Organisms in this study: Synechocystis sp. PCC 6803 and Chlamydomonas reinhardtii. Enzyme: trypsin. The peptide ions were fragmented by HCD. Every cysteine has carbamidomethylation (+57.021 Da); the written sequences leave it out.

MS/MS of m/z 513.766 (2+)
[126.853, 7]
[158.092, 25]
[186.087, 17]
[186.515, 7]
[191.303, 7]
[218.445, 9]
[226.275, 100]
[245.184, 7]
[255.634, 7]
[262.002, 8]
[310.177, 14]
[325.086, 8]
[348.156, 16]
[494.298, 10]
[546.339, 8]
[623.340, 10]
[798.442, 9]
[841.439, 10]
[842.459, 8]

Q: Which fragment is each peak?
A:
| m/z | ion |
|---|---|
| 158.092 | a2+ |
| 186.087 | b2+ |
| 348.156 | AFE internal |
| 310.177 | y2+ |
| 841.439 | y7+ |
| 623.340 | y5+ |
| 494.298 | y4+ |

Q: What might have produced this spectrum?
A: NAAFEALYK (confident)

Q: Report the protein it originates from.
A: Uncharacterized protein (CHLRE_17g744147v5, A0A2K3CS00, Chlamydomonas reinhardtii), residues 1332 to 1340.